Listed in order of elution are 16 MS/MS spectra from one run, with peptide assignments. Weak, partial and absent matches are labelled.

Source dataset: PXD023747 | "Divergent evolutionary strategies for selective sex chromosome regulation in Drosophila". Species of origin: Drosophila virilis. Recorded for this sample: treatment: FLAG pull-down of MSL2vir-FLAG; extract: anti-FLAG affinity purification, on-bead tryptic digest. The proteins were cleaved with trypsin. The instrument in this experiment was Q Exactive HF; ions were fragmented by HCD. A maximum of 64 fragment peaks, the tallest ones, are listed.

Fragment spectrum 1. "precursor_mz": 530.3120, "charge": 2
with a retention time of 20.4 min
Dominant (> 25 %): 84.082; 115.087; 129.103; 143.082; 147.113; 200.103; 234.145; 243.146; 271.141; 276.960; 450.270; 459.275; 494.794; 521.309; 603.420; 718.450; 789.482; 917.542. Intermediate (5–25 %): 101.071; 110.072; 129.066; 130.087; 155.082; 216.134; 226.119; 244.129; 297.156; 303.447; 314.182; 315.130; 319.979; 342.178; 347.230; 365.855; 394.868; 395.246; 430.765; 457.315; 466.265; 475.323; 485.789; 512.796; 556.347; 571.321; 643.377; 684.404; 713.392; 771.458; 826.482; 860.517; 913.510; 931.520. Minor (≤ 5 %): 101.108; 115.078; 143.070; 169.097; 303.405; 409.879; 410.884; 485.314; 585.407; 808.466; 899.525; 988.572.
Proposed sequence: AAGAADKKLSK
Confidence: 99%
Could also be: none found
Share of listed intensity explained: 83%
Residues the ladder does not order: none
Fragment annotation:
ion	m/z
Imm-K-NH3	84.082
internal-AG-CO	101.071
Imm-K	101.108
a(2)	115.087
internal-AG	129.066
y(1)-H2O	129.103
y(1)-NH3	130.087
b(2)	143.082
y(1)	147.113
b(3)	200.103
y(2)-H2O	216.134
y(2)	234.145
a(4)	243.146
internal-DK	244.129
b(4)	271.141
a(5)	314.182
internal-GAAD	315.130
b(5)	342.178
y(3)	347.230
y(7)^2	395.246
y(8)^2	430.765
y(9)-H2O^2	450.270
y(4)-H2O	457.315
y(9)^2	459.275
y(4)	475.323
y(10)-H2O^2	485.789
y(10)^2	494.794
precursor-H2O^2	521.309
y(5)-H2O	585.407
y(5)	603.420
b(8)	713.392
y(6)	718.450
y(7)	789.482
b(9)-H2O	808.466
b(9)	826.482
y(8)	860.517
y(9)-H2O	899.525
b(10)	913.510
y(9)	917.542
y(10)	988.572

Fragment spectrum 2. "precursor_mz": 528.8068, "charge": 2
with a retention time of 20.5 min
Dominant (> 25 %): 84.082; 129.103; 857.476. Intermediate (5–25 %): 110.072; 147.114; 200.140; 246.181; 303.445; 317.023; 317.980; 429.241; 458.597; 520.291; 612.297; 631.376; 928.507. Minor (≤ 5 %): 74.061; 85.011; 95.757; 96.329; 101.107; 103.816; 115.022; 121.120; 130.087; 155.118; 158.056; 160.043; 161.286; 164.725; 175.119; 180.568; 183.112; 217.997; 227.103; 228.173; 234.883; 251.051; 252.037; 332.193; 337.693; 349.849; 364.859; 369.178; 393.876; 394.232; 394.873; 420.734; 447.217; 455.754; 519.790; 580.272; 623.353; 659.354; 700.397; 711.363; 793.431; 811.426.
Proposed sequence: KAPEAAKDVK
Confidence: 99%
Could also be: none found
Share of listed intensity explained: 72%
Residues the ladder does not order: P3-E4, A5-D8
Fragment annotation:
ion	m/z
Imm-K-NH3	84.082
a(1)	101.107
y(1)-H2O	129.103
y(1)-NH3	130.087
y(1)	147.114
b(2)-NH3	183.112
b(2)	200.140
y(2)-H2O	228.173
y(2)	246.181
internal-APEA	369.178
y(8)-NH3^2	420.734
y(8)^2	429.241
b(9)^2	455.754
precursor-NH3^2	520.291
internal-PEAAKD	612.297
y(6)	631.376
b(8)-H2O	793.431
b(8)	811.426
y(8)	857.476
y(9)	928.507

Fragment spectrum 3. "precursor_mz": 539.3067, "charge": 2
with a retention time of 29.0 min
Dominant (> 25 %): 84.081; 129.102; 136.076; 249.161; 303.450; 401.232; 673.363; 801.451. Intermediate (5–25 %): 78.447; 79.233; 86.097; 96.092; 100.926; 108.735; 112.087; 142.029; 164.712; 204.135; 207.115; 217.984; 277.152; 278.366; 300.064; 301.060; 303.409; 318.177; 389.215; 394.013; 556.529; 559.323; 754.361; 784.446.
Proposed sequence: YLKNAVANGK
Confidence: 99%
Could also be: none found
Share of listed intensity explained: 67%
Residues the ladder does not order: Y1-L2, A5-V6, G9-K10
Fragment annotation:
ion	m/z
Imm-K-NH3	84.081
Imm-L/I	86.097
y(1)-H2O	129.102
Imm-Y	136.076
y(2)	204.135
a(2)	249.161
b(2)	277.152
y(3)	318.177
y(4)	389.215
y(8)^2	401.232
y(6)	559.323
y(7)	673.363
y(8)	801.451

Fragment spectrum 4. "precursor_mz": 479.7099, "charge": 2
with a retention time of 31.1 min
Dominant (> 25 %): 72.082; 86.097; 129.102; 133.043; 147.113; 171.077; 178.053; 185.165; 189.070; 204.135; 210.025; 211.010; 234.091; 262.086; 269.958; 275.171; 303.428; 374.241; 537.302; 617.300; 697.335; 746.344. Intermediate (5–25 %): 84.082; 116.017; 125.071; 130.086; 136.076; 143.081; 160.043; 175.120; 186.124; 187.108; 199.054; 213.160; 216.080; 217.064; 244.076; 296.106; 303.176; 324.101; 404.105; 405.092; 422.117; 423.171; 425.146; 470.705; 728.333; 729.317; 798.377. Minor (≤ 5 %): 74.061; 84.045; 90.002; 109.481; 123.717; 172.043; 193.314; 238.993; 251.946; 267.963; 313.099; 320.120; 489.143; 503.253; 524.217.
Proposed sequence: C(cam)TC(cam)YVAGK
Confidence: 99%
Could also be: none found
Share of listed intensity explained: 53%
Residues the ladder does not order: none
Fragment annotation:
ion	m/z
Imm-V	72.082
Imm-T	74.061
Imm-K-NH3	84.082
y(1)-H2O	129.102
y(1)-NH3	130.086
a(1)	133.043
Imm-Y	136.076
y(1)	147.113
y(2)-H2O	186.124
y(2)-NH3	187.108
y(2)	204.135
a(2)	234.091
b(2)-H2O	244.076
b(2)	262.086
y(3)	275.171
internal-C(cam)Y-CO	296.106
internal-C(cam)Y	324.101
y(4)	374.241
b(3)-H2O	404.105
b(3)	422.117
internal-C(cam)YV	423.171
internal-TC(cam)Y	425.146
precursor-H2O^2	470.705
internal-TC(cam)YV	524.217
y(5)	537.302
y(6)	697.335
y(7)	798.377

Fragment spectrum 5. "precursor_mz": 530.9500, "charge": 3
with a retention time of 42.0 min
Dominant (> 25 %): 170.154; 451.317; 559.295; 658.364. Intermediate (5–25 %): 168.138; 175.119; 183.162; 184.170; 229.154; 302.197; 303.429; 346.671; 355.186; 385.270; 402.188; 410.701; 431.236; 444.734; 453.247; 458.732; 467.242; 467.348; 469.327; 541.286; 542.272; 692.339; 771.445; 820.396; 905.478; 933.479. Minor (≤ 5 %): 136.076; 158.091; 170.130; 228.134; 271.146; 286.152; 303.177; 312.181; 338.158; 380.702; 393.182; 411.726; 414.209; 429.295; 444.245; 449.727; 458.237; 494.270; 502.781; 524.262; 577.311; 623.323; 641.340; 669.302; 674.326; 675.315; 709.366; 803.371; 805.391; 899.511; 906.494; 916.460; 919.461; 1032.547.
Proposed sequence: KRYEDQLVQQQR
Confidence: 99%
Could also be: none found
Share of listed intensity explained: 45%
Residues the ladder does not order: K1-E4
Fragment annotation:
ion	m/z
Imm-Y	136.076
y(1)-NH3	158.091
y(1)	175.119
internal-VQ	228.134
y(2)-NH3	286.152
y(2)	303.177
b(5)-NH3^2	338.158
b(5)^2	346.671
b(6)-NH3^2	402.188
b(6)^2	410.701
y(3)-NH3	414.209
y(3)	431.236
b(7)-H2O^2	458.237
b(7)-NH3^2	458.732
b(7)^2	467.242
y(4)-H2O	541.286
y(4)-NH3	542.272
y(4)	559.295
b(4)	577.311
y(5)-NH3	641.340
y(5)	658.364
b(5)-H2O	674.326
b(5)-NH3	675.315
b(5)	692.339
y(6)	771.445
b(6)-NH3	803.371
b(6)	820.396
y(7)	899.511
b(7)-NH3	916.460
b(7)	933.479
b(8)	1032.547

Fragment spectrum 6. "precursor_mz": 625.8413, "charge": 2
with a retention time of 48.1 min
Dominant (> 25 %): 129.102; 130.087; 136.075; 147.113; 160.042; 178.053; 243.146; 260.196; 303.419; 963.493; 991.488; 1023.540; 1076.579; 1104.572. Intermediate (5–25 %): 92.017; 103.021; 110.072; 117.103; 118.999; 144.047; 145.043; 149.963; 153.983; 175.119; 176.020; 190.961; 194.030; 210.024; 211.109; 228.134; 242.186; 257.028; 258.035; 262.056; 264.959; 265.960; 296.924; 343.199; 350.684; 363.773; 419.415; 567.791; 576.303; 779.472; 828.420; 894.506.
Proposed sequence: VQEDRLSYLK
Confidence: 99%
Could also be: none found
Share of listed intensity explained: 57%
Residues the ladder does not order: R5-S7
Fragment annotation:
ion	m/z
y(1)-H2O	129.102
y(1)-NH3	130.087
Imm-Y	136.075
y(1)	147.113
b(2)-NH3	211.109
b(2)	228.134
y(2)-H2O	242.186
y(2)	260.196
y(9)-NH3^2	567.791
y(9)^2	576.303
y(6)	779.472
b(7)	828.420
y(7)	894.506
a(8)	963.493
b(8)	991.488
y(8)	1023.540
a(9)	1076.579
b(9)	1104.572

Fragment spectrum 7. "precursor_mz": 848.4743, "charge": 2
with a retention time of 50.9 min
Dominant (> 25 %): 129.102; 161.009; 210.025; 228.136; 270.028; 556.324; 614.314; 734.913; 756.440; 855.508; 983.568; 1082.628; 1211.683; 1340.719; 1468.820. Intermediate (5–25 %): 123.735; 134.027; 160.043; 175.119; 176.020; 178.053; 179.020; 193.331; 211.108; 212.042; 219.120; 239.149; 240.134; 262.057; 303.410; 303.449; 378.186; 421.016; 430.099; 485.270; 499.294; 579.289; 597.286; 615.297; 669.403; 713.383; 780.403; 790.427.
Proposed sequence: VQKEEVQVSLGPQVR
Confidence: 99%
Could also be: none found
Share of listed intensity explained: 65%
Residues the ladder does not order: V1-Q2, P12-V14
Fragment annotation:
ion	m/z
y(1)	175.119
b(2)-NH3	211.108
b(2)	228.136
b(4)	485.270
y(4)	499.294
y(5)	556.324
b(5)-NH3	597.286
b(5)	614.314
y(6)	669.403
b(6)	713.383
y(13)^2	734.913
y(7)	756.440
y(14)-NH3^2	790.427
y(8)	855.508
y(9)	983.568
y(10)	1082.628
y(11)	1211.683
y(12)	1340.719
y(13)	1468.820

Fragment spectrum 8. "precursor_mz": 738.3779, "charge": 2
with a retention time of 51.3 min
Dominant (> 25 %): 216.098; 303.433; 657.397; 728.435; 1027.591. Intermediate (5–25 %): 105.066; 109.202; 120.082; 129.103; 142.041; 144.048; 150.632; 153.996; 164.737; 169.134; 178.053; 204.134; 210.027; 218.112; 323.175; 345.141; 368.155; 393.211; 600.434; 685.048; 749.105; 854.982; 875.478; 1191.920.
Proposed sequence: SQEQQFAPAATIGK
Confidence: 90%
Could also be: none found
Share of listed intensity explained: 37%
Residues the ladder does not order: S1-Q2, Q4-F6, P8-I12, G13-K14
Fragment annotation:
ion	m/z
Imm-F	120.082
y(1)-H2O	129.103
y(2)	204.134
b(2)	216.098
b(3)	345.141
y(7)	657.397
y(8)	728.435

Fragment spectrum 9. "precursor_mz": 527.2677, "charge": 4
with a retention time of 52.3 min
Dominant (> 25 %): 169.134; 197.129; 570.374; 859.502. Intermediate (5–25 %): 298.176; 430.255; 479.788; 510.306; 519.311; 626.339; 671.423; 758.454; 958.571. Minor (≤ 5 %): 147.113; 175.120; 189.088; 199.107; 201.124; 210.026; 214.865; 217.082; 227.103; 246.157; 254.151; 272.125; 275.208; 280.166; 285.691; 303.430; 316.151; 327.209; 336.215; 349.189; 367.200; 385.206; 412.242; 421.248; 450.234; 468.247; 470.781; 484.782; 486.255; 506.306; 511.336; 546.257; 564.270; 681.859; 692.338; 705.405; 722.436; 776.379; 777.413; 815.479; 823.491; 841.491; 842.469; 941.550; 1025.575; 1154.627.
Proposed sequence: SEVFTYQPEADNTLHVKK
Confidence: 90%
Could also be: none found
Share of listed intensity explained: 6%
Residues the ladder does not order: S1-E2, F4-T5, Y6-Q7, A10-L14, H15-V16
Fragment annotation:
ion	m/z
y(1)	147.113
a(2)	189.088
b(2)	217.082
y(2)	275.208
b(3)	316.151
y(4)	511.336
b(5)-H2O	546.257
b(5)	564.270
y(11)^2	626.339
y(12)-NH3^2	681.859
y(9)	1025.575
y(10)	1154.627

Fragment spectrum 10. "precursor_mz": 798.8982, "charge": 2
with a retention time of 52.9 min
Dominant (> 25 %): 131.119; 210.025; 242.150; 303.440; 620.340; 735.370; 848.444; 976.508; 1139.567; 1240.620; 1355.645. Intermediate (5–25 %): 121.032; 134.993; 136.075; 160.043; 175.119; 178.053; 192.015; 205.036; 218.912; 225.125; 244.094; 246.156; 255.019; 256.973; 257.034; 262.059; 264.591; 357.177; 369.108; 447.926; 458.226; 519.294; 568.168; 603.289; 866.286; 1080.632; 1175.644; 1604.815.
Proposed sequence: LQDTYQLDTSSVAR
Confidence: 99%
Could also be: none found
Share of listed intensity explained: 61%
Residues the ladder does not order: L1-Q2, S10-V12
Fragment annotation:
ion	m/z
Imm-Y	136.075
y(1)	175.119
b(2)-NH3	225.125
b(2)	242.150
internal-QD	244.094
y(2)	246.156
b(3)	357.177
b(4)	458.226
y(5)	519.294
y(6)	620.340
y(7)	735.370
y(8)	848.444
y(9)	976.508
y(10)	1139.567
y(11)	1240.620
y(12)	1355.645

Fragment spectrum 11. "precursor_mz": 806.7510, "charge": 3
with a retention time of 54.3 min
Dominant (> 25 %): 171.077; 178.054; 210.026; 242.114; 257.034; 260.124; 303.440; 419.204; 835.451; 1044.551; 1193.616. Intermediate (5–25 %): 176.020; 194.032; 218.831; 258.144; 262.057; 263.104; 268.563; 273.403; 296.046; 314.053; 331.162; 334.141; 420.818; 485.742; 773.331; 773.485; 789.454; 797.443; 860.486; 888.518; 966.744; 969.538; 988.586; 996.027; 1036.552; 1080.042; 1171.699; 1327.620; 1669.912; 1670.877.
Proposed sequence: STAAPPSHPPTQQMVDASIKNLK
Confidence: 90%
Could also be: none found
Share of listed intensity explained: 47%
Residues the ladder does not order: S1-A3, P6-H8, P9-V15, A17-N21, L22-K23
Fragment annotation:
ion	m/z
b(2)-H2O	171.077
b(3)-H2O	242.114
b(3)	260.124
b(4)	331.162
internal-PPSH	419.204
y(7)	773.485
y(15)^2	835.451
y(8)	888.518
y(18)^2	996.027
y(19)^2	1044.551
b(21)^2	1080.042
y(15)	1669.912

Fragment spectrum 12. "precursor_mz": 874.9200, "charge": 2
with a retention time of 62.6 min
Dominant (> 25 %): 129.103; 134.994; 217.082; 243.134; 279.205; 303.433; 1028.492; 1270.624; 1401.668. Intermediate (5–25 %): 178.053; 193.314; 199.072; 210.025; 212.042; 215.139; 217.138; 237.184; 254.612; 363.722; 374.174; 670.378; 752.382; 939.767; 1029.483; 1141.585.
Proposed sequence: KLEEGLGEGDLEMLES
Confidence: 90%
Could also be: none found
Share of listed intensity explained: 53%
Residues the ladder does not order: K1-L6, G7-D10, L14-S16
Fragment annotation:
ion	m/z
internal-LE-CO	215.139
y(2)-H2O	217.082
internal-LE	243.134
internal-LEM	374.174
b(6)	670.378
b(10)	1028.492
b(11)	1141.585
b(12)	1270.624
b(13)	1401.668

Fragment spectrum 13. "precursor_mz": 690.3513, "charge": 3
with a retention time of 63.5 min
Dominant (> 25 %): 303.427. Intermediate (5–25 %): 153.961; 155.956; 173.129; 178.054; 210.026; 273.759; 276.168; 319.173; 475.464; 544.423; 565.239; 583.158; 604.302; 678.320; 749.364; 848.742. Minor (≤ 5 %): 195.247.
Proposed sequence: FFKERDAELAIALMDGSR
Confidence: 90%
Could also be: none found
Share of listed intensity explained: 22%
Residues the ladder does not order: F1-A10, M14-D15, G16-R18
Fragment annotation:
ion	m/z
y(3)	319.173
y(5)	565.239
b(10)^2	604.302
y(6)	678.320
y(7)	749.364

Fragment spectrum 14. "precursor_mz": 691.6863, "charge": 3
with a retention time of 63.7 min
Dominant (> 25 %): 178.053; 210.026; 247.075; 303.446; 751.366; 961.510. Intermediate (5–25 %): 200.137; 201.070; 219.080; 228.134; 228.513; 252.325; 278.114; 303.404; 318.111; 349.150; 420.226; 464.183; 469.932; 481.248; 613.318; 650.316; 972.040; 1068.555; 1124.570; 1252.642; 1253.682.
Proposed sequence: MDAYNIIKYPLTTEAAMK
Confidence: 90%
Could also be: none found
Share of listed intensity explained: 48%
Residues the ladder does not order: M1-D2, Y4-I7, P10-L11, T13-E14, A15-K18
Fragment annotation:
ion	m/z
internal-NI-CO	200.137
a(2)	219.080
internal-NI	228.134
b(2)	247.075
internal-YN	278.114
b(3)	318.111
internal-AYN	349.150
y(4)	420.226
y(9)^2	481.248
internal-PLTTEA	613.318
y(6)	650.316
y(7)	751.366
y(9)	961.510
y(10)	1124.570
y(11)	1252.642

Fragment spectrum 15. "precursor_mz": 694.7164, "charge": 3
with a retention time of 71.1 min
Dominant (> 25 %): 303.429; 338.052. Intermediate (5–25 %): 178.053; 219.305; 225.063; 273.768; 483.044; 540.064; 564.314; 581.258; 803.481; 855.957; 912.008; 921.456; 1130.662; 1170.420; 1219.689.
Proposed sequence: MKLDYVLGLKIEDFLER
Confidence: 90%
Could also be: none found
Share of listed intensity explained: 15%
Residues the ladder does not order: M1-K2, L3-L7, G8-K10, I11-D13, F14-R17
Fragment annotation:
ion	m/z
y(4)	564.314
y(15)^2	912.008
y(7)	921.456
y(10)	1219.689

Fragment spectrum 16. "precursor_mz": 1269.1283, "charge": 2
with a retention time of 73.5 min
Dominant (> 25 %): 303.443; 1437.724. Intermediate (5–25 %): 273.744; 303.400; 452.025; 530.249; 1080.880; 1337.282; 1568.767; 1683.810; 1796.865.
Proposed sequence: GVDLDQLLDMPNNQLVELMHSR
Confidence: 60%
Could also be: none found
Fragment annotation:
ion	m/z
y(4)	530.249
y(12)	1437.724
y(13)	1568.767
y(14)	1683.810
y(15)	1796.865